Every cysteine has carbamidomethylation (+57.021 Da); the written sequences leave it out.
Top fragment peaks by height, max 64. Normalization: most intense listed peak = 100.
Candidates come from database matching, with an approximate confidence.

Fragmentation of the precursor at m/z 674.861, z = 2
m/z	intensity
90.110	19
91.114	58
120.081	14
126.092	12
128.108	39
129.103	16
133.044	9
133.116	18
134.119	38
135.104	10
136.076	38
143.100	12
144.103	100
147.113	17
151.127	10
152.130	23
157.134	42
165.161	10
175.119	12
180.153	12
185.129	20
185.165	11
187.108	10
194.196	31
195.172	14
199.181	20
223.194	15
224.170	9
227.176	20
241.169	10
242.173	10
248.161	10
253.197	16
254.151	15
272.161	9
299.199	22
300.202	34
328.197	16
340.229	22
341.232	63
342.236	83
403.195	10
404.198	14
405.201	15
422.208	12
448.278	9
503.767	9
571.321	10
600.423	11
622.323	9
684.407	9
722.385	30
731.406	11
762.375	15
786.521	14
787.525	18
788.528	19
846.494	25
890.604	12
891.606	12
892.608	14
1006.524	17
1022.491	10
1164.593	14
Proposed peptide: ALSACGIEVTSIK, 90%
Molecular formula: C57H101N15O20S; Calculated monoisotopic mass: 1347.7068 Da; Bond coverage: 6 of 12; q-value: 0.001; Residues the ladder does not order: A1-L2, G6-V9, T10-I12
Interpreted peaks:
90.110	19	none
91.114	58	none
120.081	14	none
126.092	12	none
128.108	39	none
129.103	16	y(1)-H2O
133.044	9	immonium C(cam)
133.116	18	none
134.119	38	none
135.104	10	none
136.076	38	none
143.100	12	none
144.103	100	none
147.113	17	y(1)
151.127	10	none
152.130	23	none
157.134	42	a(2)
165.161	10	none
175.119	12	none
180.153	12	none
185.129	20	b(2)
185.165	11	none
187.108	10	none
194.196	31	none
195.172	14	none
199.181	20	none
223.194	15	none
224.170	9	none
227.176	20	none
241.169	10	none
242.173	10	none
248.161	10	none
253.197	16	none
254.151	15	b(3)-H2O
272.161	9	b(3)
299.199	22	none
300.202	34	none
328.197	16	none
340.229	22	none
341.232	63	none
342.236	83	none
403.195	10	none
404.198	14	none
405.201	15	none
422.208	12	none
448.278	9	y(4)
503.767	9	y(9) 2+
571.321	10	none
600.423	11	none
622.323	9	none
684.407	9	none
722.385	30	none
731.406	11	none
762.375	15	none
786.521	14	none
787.525	18	none
788.528	19	none
846.494	25	y(8)
890.604	12	none
891.606	12	none
892.608	14	none
1006.524	17	y(9)
1022.491	10	none
1164.593	14	y(11)

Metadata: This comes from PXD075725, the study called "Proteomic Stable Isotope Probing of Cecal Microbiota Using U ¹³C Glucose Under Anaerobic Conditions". Proteomic stable isotope probing was used to identify active members of mouse cecal microbiota that assimilate carbon from glucose. Cecal microbiota were incubated anaerobically in deoxygenated M9 medium with 100% U-13C glucose, and proteins were analysed by metaproteomics to measure 13C incorporation. Sample conditions: organism: mouse cecal microbiota; treatment: 100% U-13C glucose labelling; medium: deoxygenated M9 medium with 0.3 g/L sodium thioglycolate; setting: anaerobic incubation. enzyme=trypsin. Data were collected with HCD fragmentation on Orbitrap Fusion Lumos.